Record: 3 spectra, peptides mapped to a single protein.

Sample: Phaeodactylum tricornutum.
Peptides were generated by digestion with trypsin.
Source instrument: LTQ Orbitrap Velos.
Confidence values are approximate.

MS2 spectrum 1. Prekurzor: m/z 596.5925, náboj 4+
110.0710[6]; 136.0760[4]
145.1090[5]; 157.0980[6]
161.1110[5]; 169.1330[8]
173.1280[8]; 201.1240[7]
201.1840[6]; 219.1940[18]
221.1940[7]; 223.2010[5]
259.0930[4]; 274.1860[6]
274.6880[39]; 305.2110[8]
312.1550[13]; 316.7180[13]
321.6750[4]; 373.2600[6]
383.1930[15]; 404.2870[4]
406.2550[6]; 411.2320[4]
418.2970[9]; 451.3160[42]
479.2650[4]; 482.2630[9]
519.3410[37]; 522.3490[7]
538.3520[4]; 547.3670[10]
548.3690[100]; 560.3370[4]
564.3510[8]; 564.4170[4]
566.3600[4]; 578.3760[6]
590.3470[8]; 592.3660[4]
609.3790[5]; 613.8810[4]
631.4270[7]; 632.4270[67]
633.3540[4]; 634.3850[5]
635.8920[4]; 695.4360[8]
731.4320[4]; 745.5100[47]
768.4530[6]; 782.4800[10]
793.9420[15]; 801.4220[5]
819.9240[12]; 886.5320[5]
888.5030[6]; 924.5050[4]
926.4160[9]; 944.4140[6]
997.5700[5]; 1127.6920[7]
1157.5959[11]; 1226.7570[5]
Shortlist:
* [+304.2054]-TIILPVDAVC[+57.0215]SQSFPK[+304.2054] | 0.99
Marked peaks:
548.3690: y2
632.4270: b3
745.5100: b4
451.3160: y1
274.6880: y2++
519.3410: b2
383.1930: internal PVDA
312.1550: internal PVD
819.9240: y12++
1157.5959: y7
482.2630: internal PVDAV
695.4360: y3
305.2110: whole tag
1127.6920: b8
406.2550: b1
1226.7570: b9

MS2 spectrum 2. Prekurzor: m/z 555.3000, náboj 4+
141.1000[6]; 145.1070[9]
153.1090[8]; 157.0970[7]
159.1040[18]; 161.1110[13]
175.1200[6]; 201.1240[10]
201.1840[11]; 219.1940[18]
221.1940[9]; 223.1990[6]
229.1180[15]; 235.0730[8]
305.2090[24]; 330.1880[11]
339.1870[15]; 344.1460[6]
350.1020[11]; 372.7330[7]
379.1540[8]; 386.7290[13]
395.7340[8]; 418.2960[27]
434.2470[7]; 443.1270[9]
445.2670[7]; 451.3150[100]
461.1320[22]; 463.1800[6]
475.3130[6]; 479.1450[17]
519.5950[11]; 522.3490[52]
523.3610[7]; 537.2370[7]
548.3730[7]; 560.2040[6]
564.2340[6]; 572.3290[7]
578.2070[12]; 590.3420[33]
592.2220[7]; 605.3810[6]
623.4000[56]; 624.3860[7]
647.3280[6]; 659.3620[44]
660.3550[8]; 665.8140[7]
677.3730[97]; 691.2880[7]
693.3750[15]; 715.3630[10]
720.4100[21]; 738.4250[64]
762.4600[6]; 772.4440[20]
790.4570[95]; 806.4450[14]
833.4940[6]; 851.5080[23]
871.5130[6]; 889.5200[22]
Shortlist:
* [+304.2054]-IGDSLVEDSM[+15.9949]IDTAK[+304.2054] | 0.99
Marked peaks:
451.3150: y1
677.3730: b4
790.4570: b5
738.4250: y4
623.4000: y3
522.3490: y2
659.3620: b4-H2O
590.3420: b3
418.2960: b1
305.2090: whole tag
851.5080: y5
889.5200: b6
720.4100: y4-H2O
772.4440: b5-H2O
229.1180: internal VE
350.1020: internal DSM[+15.9949]
201.1240: internal SL
235.0730: internal SM[+15.9949]
572.3290: b3-H2O
833.4940: y5-H2O
344.1460: internal VED
871.5130: b6-H2O
762.4600: a5
463.1800: internal DSM[+15.9949]I
475.3130: b2

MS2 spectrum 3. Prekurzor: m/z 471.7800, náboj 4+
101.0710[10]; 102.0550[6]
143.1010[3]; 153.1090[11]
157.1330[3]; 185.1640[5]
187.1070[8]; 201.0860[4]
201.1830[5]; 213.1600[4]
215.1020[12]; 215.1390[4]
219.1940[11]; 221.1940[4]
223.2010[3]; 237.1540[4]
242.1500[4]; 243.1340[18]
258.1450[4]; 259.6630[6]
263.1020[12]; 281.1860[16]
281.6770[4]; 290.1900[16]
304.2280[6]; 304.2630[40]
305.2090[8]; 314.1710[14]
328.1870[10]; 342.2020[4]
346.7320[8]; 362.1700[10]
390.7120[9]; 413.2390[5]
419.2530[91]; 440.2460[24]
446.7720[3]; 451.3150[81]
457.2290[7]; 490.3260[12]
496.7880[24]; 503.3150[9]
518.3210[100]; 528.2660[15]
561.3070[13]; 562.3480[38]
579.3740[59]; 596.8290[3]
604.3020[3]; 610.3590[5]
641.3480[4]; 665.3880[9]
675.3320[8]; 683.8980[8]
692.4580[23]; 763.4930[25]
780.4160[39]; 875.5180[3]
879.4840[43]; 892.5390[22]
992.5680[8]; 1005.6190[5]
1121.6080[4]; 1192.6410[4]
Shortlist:
* [+304.2054]-NVFDVIEALQK[+304.2054] | 0.99
Marked peaks:
518.3210: b2
419.2530: b1
451.3150: y1
579.3740: y2
879.4840: b5
780.4160: b4
562.3480: y2-NH3
763.4930: y4
692.4580: y3
892.5390: y5
243.1340: internal IE
290.1900: y2++
314.1710: internal IEA
490.3260: a2
263.1020: internal FD
215.1020: internal DV
362.1700: internal VFD
328.1870: internal DVI
101.0710: immonium Q
665.3880: b3
503.3150: y6++
305.2090: whole tag
346.7320: y3++
683.8980: y9++
187.1070: internal DV-CO
992.5680: b6
457.2290: internal DVIE
102.0550: immonium E
185.1640: internal VI-CO
413.2390: internal VIEA
610.3590: y8++
1005.6190: y6
1192.6410: b8
215.1390: internal IE-CO
281.6770: y2-NH3++
242.1500: internal LQ
201.0860: internal EA
342.2020: internal VIE
213.1600: internal VI
1121.6080: b7
446.7720: y5++

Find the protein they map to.
Phosphoglycerate kinase (PTTT1_LOCUS21198, A0A8J9S5R0).

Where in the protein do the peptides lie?
NVFDVIEALQK (17-27), IGDSLVEDSMIDTAK (265-279), TIILPVDAVCSQSFPK (291-306).

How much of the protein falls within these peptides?
Sequence coverage: 42/436 residues, 10%.